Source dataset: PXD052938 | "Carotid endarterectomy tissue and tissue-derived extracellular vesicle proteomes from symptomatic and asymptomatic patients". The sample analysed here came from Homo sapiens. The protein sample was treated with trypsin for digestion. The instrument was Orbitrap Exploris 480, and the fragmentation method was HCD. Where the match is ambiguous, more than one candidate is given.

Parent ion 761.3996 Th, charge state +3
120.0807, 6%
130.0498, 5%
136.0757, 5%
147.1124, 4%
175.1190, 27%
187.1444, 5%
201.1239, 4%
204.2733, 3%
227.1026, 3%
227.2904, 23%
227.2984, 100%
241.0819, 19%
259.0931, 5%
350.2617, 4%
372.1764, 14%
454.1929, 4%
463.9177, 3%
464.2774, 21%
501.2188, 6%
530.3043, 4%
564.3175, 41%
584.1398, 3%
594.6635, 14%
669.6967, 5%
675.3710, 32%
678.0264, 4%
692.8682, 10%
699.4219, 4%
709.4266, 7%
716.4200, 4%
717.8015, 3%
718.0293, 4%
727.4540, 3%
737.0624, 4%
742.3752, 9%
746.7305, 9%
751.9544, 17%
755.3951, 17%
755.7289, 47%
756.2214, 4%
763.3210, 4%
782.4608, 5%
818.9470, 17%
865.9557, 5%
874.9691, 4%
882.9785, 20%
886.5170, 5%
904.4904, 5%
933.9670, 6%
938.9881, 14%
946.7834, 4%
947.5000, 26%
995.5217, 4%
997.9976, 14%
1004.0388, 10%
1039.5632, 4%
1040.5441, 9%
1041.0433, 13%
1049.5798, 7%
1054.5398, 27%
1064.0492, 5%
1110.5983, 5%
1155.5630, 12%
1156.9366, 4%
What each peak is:
  175.1190 y1 +R
  530.3043 y4 +NQI
  464.2774 y7++ +QLR
  564.3175 y9++ +AE
  692.8682 y11++ +QE
  675.3710 y16+++
  130.0498 b1 +[+42.0106]-S
  259.0931 b2 +E
  372.1764 b3 +L
  501.2188 b4 +E
  1155.5630 b9
  933.9670 b15++
  997.9976 b16++ +Q
  1054.5398 b17++ +I
  782.4608 y6-NH3
  1039.5632 y8-NH3
  1110.5983 y9-NH3
  818.9470 y13-NH3++
  882.9785 y14-NH3++
  947.5000 y15-NH3++
  1004.0388 y16-NH3++
  241.0819 b2-H2O
  755.3951 precursor-H2O+++
  755.7289 precursor-NH3+++
Interpretation: [+42.0106]-SELEQLRQEAEQLRNQIR 99%
Chemical formula: C94H160N32O34
Calculated monoisotopic mass: 2281.1775 Da
Cleavages seen: 11 of 17
Protein: Guanine nucleotide-binding protein G(I)/G(S)/G(T) subunit beta-2 (GNB2, P62879)
Residues: 2-19
Taxon: Homo sapiens